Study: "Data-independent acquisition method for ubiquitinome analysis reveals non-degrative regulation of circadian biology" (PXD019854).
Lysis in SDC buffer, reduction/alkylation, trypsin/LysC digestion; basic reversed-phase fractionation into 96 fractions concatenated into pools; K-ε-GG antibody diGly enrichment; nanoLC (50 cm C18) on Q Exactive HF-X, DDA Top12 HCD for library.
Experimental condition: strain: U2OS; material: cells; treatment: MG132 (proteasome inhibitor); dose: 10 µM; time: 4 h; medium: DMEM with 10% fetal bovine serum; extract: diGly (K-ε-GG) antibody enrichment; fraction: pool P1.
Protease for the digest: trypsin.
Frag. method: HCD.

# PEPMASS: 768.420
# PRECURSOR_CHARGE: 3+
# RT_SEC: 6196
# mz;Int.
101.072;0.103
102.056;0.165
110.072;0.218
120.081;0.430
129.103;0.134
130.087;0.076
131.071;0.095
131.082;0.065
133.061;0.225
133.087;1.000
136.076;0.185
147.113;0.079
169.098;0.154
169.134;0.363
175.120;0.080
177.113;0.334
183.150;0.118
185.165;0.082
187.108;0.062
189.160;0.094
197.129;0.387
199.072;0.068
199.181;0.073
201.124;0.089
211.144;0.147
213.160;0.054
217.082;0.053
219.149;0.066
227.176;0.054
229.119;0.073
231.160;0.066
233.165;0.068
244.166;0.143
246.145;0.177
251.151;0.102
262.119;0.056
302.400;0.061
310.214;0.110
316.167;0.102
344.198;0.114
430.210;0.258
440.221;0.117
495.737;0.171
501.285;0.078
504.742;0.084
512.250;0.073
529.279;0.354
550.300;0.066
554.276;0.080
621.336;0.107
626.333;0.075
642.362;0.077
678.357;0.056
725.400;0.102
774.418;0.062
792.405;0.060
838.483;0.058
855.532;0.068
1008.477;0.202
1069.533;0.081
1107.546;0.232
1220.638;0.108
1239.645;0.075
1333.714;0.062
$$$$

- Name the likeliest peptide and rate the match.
  HIADLAGNSEVILPVPAFNVIN
Confidence: firm, 99%

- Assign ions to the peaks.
  y1	133.061
y2	246.145
y7	774.418
b2	251.151
b5	550.300
b6	621.336
b7	678.357
b8	792.405
b9²⁺	440.221
b10	1008.477
b10²⁺	504.742
b11	1107.546
b11²⁺	554.276
b12	1220.638
b13	1333.714
y2-NH3	229.119
b10-H2O²⁺	495.737
internal-LPV	310.214
internal-PAF	316.167
internal-PAFN	430.210
internal-PAFNV	529.279
internal-PVPAFN	626.333
internal-PAFNVI	642.362
E immonium	102.056
H immonium	110.072
F immonium	120.081

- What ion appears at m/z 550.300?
  The peak at m/z 550.300 comes from b5, that is, the first 5 residues (HIADL), charge 1+.

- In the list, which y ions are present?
  y1, y2 and y7.

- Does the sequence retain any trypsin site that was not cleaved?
  Zero missed sites.

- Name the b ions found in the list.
  b2, b5, b6, b7, b8, b9, b10, b11, b12 and b13.